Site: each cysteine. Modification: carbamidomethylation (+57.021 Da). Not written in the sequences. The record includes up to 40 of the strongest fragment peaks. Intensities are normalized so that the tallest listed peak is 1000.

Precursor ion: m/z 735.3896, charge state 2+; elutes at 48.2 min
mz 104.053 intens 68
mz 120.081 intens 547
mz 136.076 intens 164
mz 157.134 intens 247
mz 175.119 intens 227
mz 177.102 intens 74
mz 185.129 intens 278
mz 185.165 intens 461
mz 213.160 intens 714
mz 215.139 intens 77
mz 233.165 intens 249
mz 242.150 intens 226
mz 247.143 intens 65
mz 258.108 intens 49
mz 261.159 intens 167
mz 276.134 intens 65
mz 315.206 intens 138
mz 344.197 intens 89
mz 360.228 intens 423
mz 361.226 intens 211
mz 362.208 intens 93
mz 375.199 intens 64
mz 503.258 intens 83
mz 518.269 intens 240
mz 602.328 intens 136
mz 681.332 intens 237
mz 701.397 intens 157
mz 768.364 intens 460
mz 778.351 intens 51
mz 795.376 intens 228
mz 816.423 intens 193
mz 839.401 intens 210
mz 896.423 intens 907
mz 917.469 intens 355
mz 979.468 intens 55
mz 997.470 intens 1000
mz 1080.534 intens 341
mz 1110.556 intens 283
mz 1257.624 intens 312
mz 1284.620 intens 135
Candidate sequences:
1) LVFLTGASYGGSAAR - 99%
Precursor mass error: -1.9 ppm
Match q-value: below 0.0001
Neutral mass: 1468.765 Da
Assigned peaks:
120.08  F immonium
136.08  Y immonium
175.12  y1
185.17  a2
213.16  b2
215.14  internal LT
233.17  internal FL-CO
247.14  internal VF
261.16  internal FL
344.20  internal FLT-H2O
360.23  b3
362.21  internal FLT
518.27  y6
681.33  y7
768.36  y8
839.40  y9
896.42  y10
979.47  y11-H2O
997.47  y11
1110.56  y12
1257.62  y13

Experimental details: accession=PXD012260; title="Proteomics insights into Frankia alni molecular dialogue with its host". The sample was obtained from Frankia alni ACN14a. Digested with trypsin. What were the spectra measured on? Q Exactive.